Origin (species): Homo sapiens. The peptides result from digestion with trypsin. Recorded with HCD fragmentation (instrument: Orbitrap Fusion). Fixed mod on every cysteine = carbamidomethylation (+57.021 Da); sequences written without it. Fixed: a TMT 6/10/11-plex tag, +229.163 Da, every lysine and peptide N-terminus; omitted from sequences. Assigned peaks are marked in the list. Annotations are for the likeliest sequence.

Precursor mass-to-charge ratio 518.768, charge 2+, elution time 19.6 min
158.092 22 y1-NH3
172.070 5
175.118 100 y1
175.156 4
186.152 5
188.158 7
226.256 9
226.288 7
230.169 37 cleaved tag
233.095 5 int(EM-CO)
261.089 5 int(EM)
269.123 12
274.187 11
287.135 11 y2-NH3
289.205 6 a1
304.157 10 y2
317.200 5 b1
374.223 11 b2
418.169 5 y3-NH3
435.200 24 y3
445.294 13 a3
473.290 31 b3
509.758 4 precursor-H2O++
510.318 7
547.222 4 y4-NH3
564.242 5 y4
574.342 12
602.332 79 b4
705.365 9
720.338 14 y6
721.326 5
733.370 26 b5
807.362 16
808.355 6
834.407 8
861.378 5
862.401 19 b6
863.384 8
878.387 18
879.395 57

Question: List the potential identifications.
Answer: SGVEMER, 99%